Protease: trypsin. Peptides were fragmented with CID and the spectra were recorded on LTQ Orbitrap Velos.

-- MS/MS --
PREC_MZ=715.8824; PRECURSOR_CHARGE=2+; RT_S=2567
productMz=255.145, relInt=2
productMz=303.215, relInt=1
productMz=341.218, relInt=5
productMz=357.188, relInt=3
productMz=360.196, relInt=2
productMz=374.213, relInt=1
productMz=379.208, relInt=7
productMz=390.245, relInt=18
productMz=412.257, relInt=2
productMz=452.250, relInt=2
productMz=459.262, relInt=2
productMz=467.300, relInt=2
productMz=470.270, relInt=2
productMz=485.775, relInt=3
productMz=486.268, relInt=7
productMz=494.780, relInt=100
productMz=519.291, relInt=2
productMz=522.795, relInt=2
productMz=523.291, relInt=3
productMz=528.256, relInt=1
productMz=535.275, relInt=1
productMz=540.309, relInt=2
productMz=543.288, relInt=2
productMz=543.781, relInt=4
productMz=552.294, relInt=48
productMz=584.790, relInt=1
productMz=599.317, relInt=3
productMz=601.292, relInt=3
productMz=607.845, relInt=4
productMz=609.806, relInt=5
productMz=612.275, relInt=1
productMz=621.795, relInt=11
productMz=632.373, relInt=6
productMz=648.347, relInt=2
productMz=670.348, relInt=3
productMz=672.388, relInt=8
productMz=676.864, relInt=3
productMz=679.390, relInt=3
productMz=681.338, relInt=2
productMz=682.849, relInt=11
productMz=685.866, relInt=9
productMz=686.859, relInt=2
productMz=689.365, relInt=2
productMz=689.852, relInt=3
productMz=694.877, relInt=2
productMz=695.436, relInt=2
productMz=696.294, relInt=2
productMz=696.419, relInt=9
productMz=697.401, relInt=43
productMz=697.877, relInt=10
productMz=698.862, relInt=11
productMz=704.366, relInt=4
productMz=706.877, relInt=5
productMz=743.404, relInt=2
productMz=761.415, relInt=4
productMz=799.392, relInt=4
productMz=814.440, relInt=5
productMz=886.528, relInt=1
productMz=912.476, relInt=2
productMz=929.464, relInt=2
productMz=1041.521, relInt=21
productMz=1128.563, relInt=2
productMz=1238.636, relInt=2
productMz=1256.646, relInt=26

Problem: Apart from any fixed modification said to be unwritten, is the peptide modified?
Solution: No reportable modification.

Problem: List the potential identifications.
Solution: VLDDAREIESKR
Reliability: confident

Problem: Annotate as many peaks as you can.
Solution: 303.22 y2 | 357.19 int(ARE) | 390.25 y3 | 459.26 y7^2 | 470.27 int(AREI) | 485.78 y8-18^2 | 486.27 y8-17^2 | 494.78 y8^2 | 519.29 y4 | 543.29 y9-18^2 | 543.78 y9-17^2 | 552.29 y9^2 | 601.29 y10-17^2 | 609.81 y10^2 | 632.37 y5 | 670.35 b6 | 706.88 prec-18^2 | 743.40 y6-18 | 761.42 y6 | 799.39 b7 | 912.48 b8 | 1041.52 b9 | 1128.56 b10 | 1238.64 b11-18 | 1256.65 b11

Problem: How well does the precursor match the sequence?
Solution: The m/z calculates to 715.8835, so the error is -1.6 ppm.

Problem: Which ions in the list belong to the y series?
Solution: y2, y3, y4, y5, y6, y7, y8, y9 and y10.